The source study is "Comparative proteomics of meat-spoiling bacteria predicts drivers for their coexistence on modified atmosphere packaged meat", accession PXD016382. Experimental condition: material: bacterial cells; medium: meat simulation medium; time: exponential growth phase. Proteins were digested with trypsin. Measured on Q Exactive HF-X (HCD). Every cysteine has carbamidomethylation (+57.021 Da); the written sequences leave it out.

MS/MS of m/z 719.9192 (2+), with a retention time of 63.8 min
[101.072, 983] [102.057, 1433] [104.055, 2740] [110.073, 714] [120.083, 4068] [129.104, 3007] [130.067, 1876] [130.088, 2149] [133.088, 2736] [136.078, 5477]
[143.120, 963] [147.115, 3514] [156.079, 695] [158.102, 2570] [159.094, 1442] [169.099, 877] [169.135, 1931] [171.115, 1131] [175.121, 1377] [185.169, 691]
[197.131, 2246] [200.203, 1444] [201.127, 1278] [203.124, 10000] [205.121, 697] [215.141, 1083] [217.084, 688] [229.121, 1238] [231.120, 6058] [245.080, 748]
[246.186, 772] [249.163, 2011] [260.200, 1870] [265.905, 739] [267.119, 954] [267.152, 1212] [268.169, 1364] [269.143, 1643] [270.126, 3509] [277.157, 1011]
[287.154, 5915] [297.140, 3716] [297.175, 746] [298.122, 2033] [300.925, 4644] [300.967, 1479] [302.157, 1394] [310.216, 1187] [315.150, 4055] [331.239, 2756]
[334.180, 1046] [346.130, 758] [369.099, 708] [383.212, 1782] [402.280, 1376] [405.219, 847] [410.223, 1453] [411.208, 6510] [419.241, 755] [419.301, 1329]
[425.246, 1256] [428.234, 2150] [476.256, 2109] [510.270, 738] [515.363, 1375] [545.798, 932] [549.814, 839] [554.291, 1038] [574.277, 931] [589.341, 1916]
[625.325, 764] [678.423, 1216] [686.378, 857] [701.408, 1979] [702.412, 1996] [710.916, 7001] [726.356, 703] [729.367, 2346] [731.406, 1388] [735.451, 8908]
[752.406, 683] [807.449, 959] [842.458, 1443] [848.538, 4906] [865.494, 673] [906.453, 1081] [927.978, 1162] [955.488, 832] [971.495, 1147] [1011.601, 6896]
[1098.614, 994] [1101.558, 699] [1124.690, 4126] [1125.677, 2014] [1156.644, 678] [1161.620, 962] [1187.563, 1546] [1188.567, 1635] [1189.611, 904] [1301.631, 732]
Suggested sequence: QWLYLGYLAAIK
Conf.: very strong, 99%
Other contenders: none
Modified residues: none
Precursor error: +15.2 ppm
Matched intensity: 46%
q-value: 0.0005
Observed mass: 1437.824 Da
Residues the ladder does not order: Q1-W2
Marked peaks: 101.072 a1 | 129.104 y1-H2O | 130.088 y1-NH3 | 136.078 Imm-Y | 143.120 LG-CO internal | 147.115 y1 | 159.094 Imm-W | 171.115 LG internal | 249.163 LY-CO internal | 260.200 y2 | 277.157 LY internal | 287.154 a2 | 297.140 b2-H2O | 298.122 b2-NH3 | 315.150 b2 | 331.239 y3 | 334.180 YLG internal | 402.280 y4 | 405.219 GYLA internal | 410.223 b3-H2O | 411.208 b3-NH3 | 428.234 b3 | 515.363 y5 | 574.277 b4-NH3 | 678.423 y6 | 686.378 b5-H2O | 710.916 parent-H2O++ | 735.451 y7 | 848.538 y8 | 1011.601 y9 | 1124.690 y10 | 1161.620 b10-H2O